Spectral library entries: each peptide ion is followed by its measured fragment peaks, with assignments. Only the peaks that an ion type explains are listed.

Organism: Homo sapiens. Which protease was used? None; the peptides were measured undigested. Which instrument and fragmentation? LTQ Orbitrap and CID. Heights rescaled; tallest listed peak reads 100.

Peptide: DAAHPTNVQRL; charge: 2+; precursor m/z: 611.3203
235.12 2 int. HP
280.14 1 int. AAH
367.17 10 a4
395.17 19 b4
414.24 2 y7++
416.26 2 y3
473.76 9 y8-H2O++
482.77 10 y8++
515.33 1 y4
518.29 2 y9++
545.77 4 b10++
553.81 9 y10++
602.31 4 parent-H2O++
602.81 8 parent-NH3++
629.37 2 y5
696.38 1 int. PTNVQR
712.41 2 y6-H2O
730.42 5 y6
806.38 2 b8
809.46 3 y7-H2O
810.45 2 y7-NH3
827.47 100 y7
934.43 1 b9
964.53 3 y8
Chance of being right: 99%

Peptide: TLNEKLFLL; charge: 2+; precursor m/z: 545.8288
187.14 17 a2
215.14 12 b2
245.19 11 y2
471.28 12 b8-H2O++
480.28 24 b8++
699.40 15 b6
846.47 40 b7
876.52 100 y7
959.55 50 b8
Chance of being right: 98%

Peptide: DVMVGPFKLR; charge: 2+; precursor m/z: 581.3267
187.11 9 a2
215.10 5 b2
330.71 3 y5++
346.14 18 b3
359.22 7 y6++
408.76 11 y7++
445.21 4 b4
474.28 37 y8++
523.81 21 y9++
572.32 3 parent-H2O++
572.81 13 parent-NH3++
660.42 28 y5
717.44 100 y6
816.51 32 y7
947.55 15 y8
Chance of being right: 99%

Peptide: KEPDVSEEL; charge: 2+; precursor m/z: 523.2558
240.13 15 b2-H2O
243.13 42 y2-H2O
261.14 12 y2
346.12 13 int. SEE
372.17 8 y3-H2O
457.71 52 b8++
477.22 56 y4
569.29 91 b5
656.32 14 b6
785.36 59 b7
788.37 42 y7
914.40 100 b8
Chance of being right: 99%